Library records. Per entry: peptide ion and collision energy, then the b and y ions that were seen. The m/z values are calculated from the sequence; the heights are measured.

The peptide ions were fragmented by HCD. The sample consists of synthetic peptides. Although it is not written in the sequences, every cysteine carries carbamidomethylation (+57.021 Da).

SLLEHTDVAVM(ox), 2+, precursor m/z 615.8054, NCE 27
166.053 100 y1
201.123 5 b2
265.122 32 y2
314.207 2 b3
336.159 6 y3
448.230 2 b8++
483.748 3 b9++
580.309 4 b5
681.357 4 b6
796.384 9 b7
895.452 24 b8
917.403 3 y8
966.489 65 b9
1030.487 2 y9
1065.557 47 b10

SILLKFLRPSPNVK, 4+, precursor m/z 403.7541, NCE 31
147.113 20 y1
201.123 15 b2
246.181 8 y2
314.207 5 b3
395.908 8 y10+++
418.264 2 b11+++
433.603 9 y11+++
455.777 14 y8++
456.278 6 b12+++
457.277 6 y4
471.298 30 y12+++
508.992 7 y13+++
529.311 53 y9++
578.366 2 b10++
593.359 100 y10++
641.362 8 y6
649.901 54 y11++
706.443 5 y12++
797.463 2 y7
910.547 4 y8
1057.615 5 y9

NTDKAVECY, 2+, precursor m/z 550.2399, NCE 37
182.081 100 y1
216.098 41 b2
315.166 13 b6++
331.125 12 b3
342.112 79 y2
379.688 2 b7++
459.220 21 b4
471.154 4 y3
530.257 53 b5
629.325 30 b6
758.368 18 b7
769.355 6 y6
884.382 11 y7